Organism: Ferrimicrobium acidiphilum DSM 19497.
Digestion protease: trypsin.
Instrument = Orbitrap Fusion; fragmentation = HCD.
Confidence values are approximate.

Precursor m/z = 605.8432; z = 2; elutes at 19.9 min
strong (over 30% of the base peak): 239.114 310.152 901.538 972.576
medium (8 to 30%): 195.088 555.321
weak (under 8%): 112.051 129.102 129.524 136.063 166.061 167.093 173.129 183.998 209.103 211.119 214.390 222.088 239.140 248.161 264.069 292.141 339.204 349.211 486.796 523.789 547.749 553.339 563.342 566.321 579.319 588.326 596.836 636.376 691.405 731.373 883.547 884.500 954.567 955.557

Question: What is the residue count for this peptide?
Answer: A total of 11 residues.

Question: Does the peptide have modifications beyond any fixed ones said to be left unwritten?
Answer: No reportable modification.

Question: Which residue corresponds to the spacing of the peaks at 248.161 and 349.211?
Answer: They sit 101.050 apart, and that matches threonine (T) (residue mass 101.048).

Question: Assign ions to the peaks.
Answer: 248.161 y2 +TK; 349.211 y3 +T; 563.342 y5 +TL; 691.405 y6 +Q; 901.538 y8 +PL; 972.576 y9 +A; 486.796 y9++; 555.321 y10++ +H; 239.114 b2 +TH; 310.152 b3 +A; 129.102 y1-H2O; 954.567 y9-H2O; 955.557 y9-NH3; 292.141 b3-H2O; 523.789 b10-H2O++; 211.119 a2; 596.836 prec-H2O++; 209.103 internal HA; 339.204 internal PLQ; 553.339 internal PLQTL

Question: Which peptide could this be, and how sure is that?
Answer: THAPLQTLTTK, near certain

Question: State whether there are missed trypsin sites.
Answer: Zero missed sites.